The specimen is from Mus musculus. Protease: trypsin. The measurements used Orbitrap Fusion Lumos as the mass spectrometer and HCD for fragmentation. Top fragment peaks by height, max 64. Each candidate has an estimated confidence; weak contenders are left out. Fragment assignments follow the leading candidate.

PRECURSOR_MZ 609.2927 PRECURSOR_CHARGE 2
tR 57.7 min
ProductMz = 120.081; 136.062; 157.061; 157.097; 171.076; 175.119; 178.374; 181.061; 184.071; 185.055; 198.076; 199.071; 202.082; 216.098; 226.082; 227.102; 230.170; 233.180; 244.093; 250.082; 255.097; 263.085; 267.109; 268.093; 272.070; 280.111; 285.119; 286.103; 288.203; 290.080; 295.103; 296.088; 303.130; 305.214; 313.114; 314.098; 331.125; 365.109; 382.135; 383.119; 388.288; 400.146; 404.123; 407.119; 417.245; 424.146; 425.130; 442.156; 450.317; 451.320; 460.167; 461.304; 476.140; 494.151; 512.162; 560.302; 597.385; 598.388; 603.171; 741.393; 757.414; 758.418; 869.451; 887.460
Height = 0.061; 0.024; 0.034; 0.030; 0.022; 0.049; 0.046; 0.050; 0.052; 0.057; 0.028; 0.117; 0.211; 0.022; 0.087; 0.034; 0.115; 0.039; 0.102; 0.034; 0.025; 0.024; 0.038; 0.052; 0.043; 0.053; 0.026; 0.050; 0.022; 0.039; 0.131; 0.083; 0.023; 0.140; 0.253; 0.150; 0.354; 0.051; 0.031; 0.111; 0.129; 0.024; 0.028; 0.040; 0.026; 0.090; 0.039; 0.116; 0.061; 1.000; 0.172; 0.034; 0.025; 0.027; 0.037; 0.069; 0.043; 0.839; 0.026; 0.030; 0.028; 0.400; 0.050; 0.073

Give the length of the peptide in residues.
Length: 7 residues.

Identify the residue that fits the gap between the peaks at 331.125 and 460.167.
For a gap of 129.042, the match is glutamate (E), with residue mass 129.043.

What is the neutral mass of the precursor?
1216.571 Da, i.e. (m/z − 1.00728) × 2.

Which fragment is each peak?
- y(1), 451.320
- y(2), 598.388
- y(3), 758.418
- b(3), 331.125
- b(3)-H2O, 313.114
- internal SN, 202.082
- b(4), 460.167
- b(3)-NH3, 314.098
- whole tag, 305.214
- b(2)-H2O, 199.071
- b(4)-H2O, 442.156
- internal NE, 244.093
- internal NE-H2O, 226.082
- y(4), 887.460
- Imm-F, 120.081
- internal SN-H2O, 184.071
- y(4)-H2O, 869.451
- internal EC[+57.0215]-H2O, 272.070
- internal EC[+57.0215], 290.080
- y(3)-NH3, 741.393
- internal NEC[+57.0215], 404.123
- b(5)-NH3, 603.171
- a(3), 303.130
- internal NE-CO, 216.098

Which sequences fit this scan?
[+42.0106]-SSNEC[+57.0215]FK[+304.2071]
Confidence: highly likely, 95%
Other possibilities: none in contention

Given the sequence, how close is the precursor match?
That is an error of -0.8 ppm, since the calculated m/z is 609.2932.

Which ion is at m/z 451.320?
For m/z 451.320, the assignment is y(1): the last residue (K), charge 1+.

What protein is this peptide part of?
CCHC-type zinc finger nucleic acid binding protein (Cnbp, P53996), residues 2 to 8.

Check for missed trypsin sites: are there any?
Missed cleavages: none.